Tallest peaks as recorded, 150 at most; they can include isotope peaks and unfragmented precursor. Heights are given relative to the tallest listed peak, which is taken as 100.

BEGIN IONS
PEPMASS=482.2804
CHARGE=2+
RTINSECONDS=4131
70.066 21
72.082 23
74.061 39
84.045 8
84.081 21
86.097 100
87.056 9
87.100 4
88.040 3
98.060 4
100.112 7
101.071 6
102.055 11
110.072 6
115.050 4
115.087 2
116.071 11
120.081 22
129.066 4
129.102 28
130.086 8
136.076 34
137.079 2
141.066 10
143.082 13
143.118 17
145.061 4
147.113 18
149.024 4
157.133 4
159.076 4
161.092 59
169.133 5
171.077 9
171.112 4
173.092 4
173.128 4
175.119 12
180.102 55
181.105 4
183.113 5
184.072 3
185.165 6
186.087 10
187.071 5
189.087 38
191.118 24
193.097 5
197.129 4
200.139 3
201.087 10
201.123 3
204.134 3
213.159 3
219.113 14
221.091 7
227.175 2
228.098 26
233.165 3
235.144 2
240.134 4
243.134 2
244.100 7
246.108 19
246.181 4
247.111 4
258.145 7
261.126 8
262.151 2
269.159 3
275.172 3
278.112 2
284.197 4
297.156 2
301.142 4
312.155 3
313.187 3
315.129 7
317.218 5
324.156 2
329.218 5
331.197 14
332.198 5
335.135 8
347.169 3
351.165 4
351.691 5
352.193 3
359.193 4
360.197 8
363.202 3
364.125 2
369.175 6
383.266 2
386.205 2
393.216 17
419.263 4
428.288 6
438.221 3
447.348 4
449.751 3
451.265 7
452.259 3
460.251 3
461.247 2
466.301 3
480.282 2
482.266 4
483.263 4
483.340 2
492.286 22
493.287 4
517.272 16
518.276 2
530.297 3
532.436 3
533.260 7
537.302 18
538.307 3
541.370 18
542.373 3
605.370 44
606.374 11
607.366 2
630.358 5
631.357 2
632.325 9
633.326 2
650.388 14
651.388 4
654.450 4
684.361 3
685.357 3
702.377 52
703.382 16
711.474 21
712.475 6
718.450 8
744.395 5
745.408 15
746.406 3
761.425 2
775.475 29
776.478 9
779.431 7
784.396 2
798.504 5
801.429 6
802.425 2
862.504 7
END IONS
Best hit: TSGILVM(+15.99)VK
Certainty: 0.99
Elemental formula: C42H78N10O13S | Calculated mass: 962.5471 Da | Explained intensity: 47% | Bond coverage: 8 of 8 | Precursor neutral mass: 962.546 Da | Order taken from the database: none
Annotation: 72.082: immonium V, 74.061: a1, 84.081: immonium K-NH3, 86.097: immonium L/I, 87.100: immonium L/I 13C, 129.102: y1-H2O, 130.086: y1-NH3, 147.113: y1, 161.092: a2, 171.077: b2-H2O, 189.087: b2, 228.098: b3-H2O, 240.134: int SGI-H2O, 246.108: b3, 246.181: y2, 247.111: b3 13C, 258.145: int SGI, 284.197: int GIL, 329.218: y3-CH4SO, 331.197: a4, 332.198: a4 13C, 359.193: b4, 360.197: int LVM(+15.99), 383.266: int GILV, 393.216: y3, 428.288: y4-CH4SO, 492.286: y4, 493.287: y4 13C, 541.370: y5-CH4SO, 542.373: y5-CH4SO 13C, 605.370: y5, 606.374: y5 13C, 654.450: y6-CH4SO, 711.474: y7-CH4SO, 712.475: y7-CH4SO 13C, 718.450: y6, 775.475: y7, 776.478: y7 13C, 798.504: y8-CH4SO, 862.504: y8

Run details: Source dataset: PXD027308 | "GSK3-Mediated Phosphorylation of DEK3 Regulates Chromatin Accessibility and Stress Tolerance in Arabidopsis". Sample species: Arabidopsis thaliana. 10-day-old seedlings formaldehyde cross-linked; nuclei isolated, chromatin sonicated; anti-GFP immunoprecipitation; glycine elution, trypsin digestion; nanoLC (UltiMate 3000, 2 h gradient) on Q Exactive. Conditions of this sample: material: seedling nuclei; time: 10 days old; genotype: DEK3 T313A-GFP (phospho-null); treatment: GFP immunoprecipitation; extract: anti-GFP pull-down of cross-linked nuclear extract. Digestion of the proteins employed trypsin. Instrument used: Q Exactive. Fragmentation used: HCD.